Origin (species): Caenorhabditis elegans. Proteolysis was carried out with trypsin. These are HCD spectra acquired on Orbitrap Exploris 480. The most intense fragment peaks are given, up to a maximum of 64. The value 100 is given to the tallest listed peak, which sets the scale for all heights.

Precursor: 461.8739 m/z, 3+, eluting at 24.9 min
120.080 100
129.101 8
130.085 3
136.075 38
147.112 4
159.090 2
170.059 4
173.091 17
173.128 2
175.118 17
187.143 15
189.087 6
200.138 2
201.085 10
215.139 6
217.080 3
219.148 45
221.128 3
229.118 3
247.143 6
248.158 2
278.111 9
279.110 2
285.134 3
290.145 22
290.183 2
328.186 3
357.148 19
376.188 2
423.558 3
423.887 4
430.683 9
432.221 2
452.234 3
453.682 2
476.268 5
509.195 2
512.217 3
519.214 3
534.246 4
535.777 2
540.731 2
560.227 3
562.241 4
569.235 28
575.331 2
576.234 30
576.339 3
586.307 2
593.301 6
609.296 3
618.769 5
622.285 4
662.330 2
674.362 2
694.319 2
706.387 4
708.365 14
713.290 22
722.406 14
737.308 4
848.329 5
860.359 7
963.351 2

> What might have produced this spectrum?
FVGGYFHGNDDR - 99%

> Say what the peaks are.
120.080  F immonium
136.075  Y immonium
175.118  y1
219.148  a2
247.143  b2
278.111  int. GGY
285.134  int. FH
290.145  y2
357.148  y6^2+
430.683  y7^2+
512.217  y8^2+
519.214  y4
540.731  y9^2+
560.227  y10-H2O^2+
569.235  y10^2+
576.234  y5
618.769  y11^2+
713.290  y6
860.359  y7